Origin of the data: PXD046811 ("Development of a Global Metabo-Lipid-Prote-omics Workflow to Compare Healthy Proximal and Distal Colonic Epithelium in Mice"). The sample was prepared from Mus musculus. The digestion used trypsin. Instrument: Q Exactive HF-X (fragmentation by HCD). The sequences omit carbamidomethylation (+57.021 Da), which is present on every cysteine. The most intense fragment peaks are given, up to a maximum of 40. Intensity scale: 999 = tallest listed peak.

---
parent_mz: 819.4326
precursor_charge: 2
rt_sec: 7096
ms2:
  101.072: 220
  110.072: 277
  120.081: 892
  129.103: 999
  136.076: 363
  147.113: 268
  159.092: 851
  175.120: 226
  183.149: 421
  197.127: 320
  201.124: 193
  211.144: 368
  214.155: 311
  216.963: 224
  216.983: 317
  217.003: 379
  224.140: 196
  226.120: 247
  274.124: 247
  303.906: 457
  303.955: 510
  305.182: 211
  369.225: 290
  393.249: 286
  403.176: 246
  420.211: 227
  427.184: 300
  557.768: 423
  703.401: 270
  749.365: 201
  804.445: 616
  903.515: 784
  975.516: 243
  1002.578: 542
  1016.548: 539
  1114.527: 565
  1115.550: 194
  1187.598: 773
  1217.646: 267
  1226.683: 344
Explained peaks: 101.072 -> immonium Q, 120.081 -> immonium F, 129.103 -> y_1-H2O, 147.113 -> y_1, 159.092 -> immonium W, 274.124 -> b_2, 305.182 -> y_3, 403.176 -> b_3-H2O, 420.211 -> y_4, 703.401 -> y_7, 804.445 -> y_8, 903.515 -> y_9, 1002.578 -> y_10
Shortlist:
* WSFSQVVTGLIDTGK, 0.99
Modifications: none | Molecular formula: C75H116N18O23 | Precursor error: +2.8 ppm | Explained intensity: 41% | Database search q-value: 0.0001 | Species: Mus musculus | Precursor neutral mass: 1636.851 Da | Stretches of unproven order: W1-S2, F3-Q5, G9-I11, T13-G14